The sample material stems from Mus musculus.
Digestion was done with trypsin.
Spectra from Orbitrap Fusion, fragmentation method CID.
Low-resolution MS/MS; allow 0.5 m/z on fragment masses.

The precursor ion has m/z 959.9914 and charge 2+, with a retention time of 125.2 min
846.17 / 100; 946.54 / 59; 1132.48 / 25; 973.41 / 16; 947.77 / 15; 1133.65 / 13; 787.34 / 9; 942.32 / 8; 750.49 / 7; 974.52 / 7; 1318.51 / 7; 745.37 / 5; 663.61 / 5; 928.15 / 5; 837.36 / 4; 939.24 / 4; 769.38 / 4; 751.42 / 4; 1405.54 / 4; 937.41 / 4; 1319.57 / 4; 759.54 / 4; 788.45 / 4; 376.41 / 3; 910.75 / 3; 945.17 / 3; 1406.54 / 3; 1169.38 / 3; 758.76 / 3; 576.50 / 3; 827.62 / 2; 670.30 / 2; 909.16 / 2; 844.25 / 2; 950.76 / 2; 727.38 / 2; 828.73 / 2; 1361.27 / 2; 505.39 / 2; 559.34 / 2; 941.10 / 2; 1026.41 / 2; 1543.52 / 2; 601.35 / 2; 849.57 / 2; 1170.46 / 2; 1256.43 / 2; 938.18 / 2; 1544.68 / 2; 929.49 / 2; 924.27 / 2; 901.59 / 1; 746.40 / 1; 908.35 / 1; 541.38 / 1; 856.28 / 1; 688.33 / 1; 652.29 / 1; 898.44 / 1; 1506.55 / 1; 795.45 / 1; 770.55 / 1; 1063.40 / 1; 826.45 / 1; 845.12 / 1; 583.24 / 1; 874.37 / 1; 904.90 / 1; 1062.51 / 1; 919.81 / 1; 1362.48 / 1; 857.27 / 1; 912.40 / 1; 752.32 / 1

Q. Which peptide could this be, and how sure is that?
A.
1) VEPSTSWWPVSSAEK[+229.1629] (almost certain)

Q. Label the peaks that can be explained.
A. y1 376.41, y3 576.50, y4 663.61, y5 750.49, y7 946.54, y8 1132.48, y9 1318.51, y10 1405.54, y13²⁺ 846.17, b7 787.34, b8 973.41, b10 1169.38, b7-H2O 769.38, y5 iso1 751.42, b7-H2O iso1 770.55, b7 iso1 788.45, b8 iso1 974.52, y8 iso1 1133.65, b10 iso1 1170.46, y9 iso1 1319.57, y10 iso1 1406.54

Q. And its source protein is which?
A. Integrin alpha-7 (Itga7, Q61738), residues 972 to 986.

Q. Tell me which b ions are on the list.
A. b7, b8 and b10.

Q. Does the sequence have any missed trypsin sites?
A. Count: 0.

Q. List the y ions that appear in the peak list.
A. y1, y3, y4, y5, y7, y8, y9, y10 and y13.